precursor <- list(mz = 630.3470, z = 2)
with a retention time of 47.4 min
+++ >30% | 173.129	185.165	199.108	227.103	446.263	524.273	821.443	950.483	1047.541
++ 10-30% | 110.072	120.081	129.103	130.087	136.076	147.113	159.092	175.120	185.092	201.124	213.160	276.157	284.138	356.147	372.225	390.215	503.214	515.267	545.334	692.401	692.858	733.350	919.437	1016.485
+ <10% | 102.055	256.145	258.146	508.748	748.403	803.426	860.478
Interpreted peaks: 102.055 [E immonium], 120.081 [F immonium], 129.103 [y1-H2O], 130.087 [y1-NH3], 147.113 [y1], 185.165 [a2], 199.108 [int(PE-CO)], 213.160 [b2], 227.103 [int(PE)], 258.146 [y2-H2O], 276.157 [y2], 356.147 [int(PEE)], 446.263 [y4], 503.214 [int(PEEF)], 515.267 [y9-H2O^2+], 524.273 [y9^2+], 545.334 [y5], 692.401 [y6], 803.426 [y7-H2O], 821.443 [y7], 950.483 [y8], 1047.541 [y9]
Putative peptide: VLPEEFVGLEK
Certainty: firm
Other possibilities: none
Modified residues: none | Molecular formula: C59H94N12O18 | Error: -1.2 ppm | Bonds covered: 8 of 10 | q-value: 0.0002 | Observed mass: 1258.679 Da | Order not fixed by the main ion series: V1-L2, G8-L9

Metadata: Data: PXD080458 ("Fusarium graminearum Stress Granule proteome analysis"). The specimen is from Fusarium graminearum. Sample conditions: extract: stress granule-enriched fraction. Protein digestion was performed with trypsin. Run on Q Exactive.